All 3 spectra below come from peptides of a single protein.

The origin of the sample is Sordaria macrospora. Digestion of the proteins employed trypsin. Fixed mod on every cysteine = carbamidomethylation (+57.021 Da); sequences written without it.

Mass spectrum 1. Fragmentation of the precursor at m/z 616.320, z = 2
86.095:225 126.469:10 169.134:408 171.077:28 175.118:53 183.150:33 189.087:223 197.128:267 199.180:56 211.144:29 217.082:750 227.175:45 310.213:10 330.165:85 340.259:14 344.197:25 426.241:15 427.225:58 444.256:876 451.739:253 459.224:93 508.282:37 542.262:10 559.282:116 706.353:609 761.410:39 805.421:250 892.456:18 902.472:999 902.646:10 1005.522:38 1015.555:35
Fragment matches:
175.118: y1+ +R
444.256: y4+ +PTA
559.282: y5+ +D
706.353: y6+ +F
805.421: y7+ +V
902.472: y8+ +P
451.739: y8++
1015.555: y9+ +L
508.282: y9++
217.082: b2+ +SE
330.165: b3+ +L
426.241: y4-H2O+
542.262: y5-NH3+
189.087: a2+
169.134: int PV-CO
183.150: int LP-CO
197.128: int PV
211.144: int LP
310.213: int LPV
344.197: int PVF
459.224: int PVFD
86.095: immonium L/I
Assignment: SELPVFDPTAR
Conf.: 0.99
Alternative assignments: none

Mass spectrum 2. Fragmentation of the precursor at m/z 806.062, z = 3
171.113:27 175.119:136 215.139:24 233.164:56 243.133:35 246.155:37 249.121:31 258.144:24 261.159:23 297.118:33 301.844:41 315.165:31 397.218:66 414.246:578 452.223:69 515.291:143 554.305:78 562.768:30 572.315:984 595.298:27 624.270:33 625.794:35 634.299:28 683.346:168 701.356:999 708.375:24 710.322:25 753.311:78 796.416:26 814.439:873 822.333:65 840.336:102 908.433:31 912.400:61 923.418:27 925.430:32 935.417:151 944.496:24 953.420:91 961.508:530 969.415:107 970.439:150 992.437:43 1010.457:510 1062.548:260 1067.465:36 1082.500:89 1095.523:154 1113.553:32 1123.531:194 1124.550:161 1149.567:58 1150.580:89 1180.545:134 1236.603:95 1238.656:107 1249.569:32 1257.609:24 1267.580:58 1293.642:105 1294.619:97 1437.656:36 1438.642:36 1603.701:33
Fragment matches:
175.119: y1+ +R
246.155: y2+ +A
414.246: y4+ +PA
515.291: y5+ +T
258.144: y5++
572.315: y6+ +G
701.356: y7+ +E
814.439: y8+ +L
961.508: y9+ +F
1062.548: y10+ +T
1149.567: y11+ +S
1236.603: y12+ +S
1293.642: y13+ +G
315.165: b4+
452.223: b5+ +H
624.270: b7+ +GD
753.311: b8+ +E
840.336: b9+ +S
953.420: b10+ +L
1010.457: b11+ +G
1123.531: b12+ +L
1180.545: b13+ +G
1267.580: b14+ +S
634.299: b14++
397.218: y4-NH3+
554.305: y6-H2O+
683.346: y7-H2O+
796.416: y8-H2O+
944.496: y9-NH3+
822.333: b9-H2O+
935.417: b10-H2O+
992.437: b11-H2O+
1249.569: b14-H2O+
1437.656: b16-H2O+
925.430: a10+
171.113: int AV
215.139: int LE-CO
233.164: int FL-CO
243.133: int LE
249.121: int TF
261.159: int FL
Assignment: GSAVHGDESLGLGSSTFLEGTPAAR
Conf.: 0.99
Alternative assignments: none

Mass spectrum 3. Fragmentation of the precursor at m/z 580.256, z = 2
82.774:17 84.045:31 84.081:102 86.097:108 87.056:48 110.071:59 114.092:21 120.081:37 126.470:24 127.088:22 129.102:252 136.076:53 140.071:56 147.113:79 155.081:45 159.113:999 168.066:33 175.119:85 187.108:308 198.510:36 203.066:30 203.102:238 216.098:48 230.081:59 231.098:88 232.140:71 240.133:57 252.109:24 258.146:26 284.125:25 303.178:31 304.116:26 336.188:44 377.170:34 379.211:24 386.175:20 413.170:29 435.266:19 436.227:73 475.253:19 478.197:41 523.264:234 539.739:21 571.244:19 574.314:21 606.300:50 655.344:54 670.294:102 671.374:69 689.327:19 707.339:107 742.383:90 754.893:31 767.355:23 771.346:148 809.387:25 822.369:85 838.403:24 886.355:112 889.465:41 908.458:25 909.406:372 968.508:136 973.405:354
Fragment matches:
175.119: y1+ +R
232.140: y2+ +G
379.211: y3+ +F
436.227: y4+ +G
523.264: y5+ +S
670.294: y6+ +M[Oxidation]
771.346: y7+ +T
386.175: y7++
886.355: y8+ +D
973.405: y9+ +S
187.108: b2+ +SV
606.300: y6-CH4SO+
377.170: y7-H2O++
822.369: y8-CH4SO+
909.406: y9-CH4SO+
478.197: y9-H2O++
159.113: a2+
571.244: precursor-H2O++
203.066: int SD
304.116: int SDT
120.081: immonium F
Assignment: SVSDTM[Oxidation]SGFGR
Conf.: 0.99
Alternative assignments: none

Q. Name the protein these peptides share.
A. Pal1 cell morphology protein (SMACR_01364, A0A8S8ZXC7).

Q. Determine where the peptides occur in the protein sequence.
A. SVSDTMSGFGR (73-83), SELPVFDPTAR (312-322), GSAVHGDESLGLGSSTFLEGTPAAR (323-347).

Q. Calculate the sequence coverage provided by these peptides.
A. Out of 507 residues, 47; that is 9%.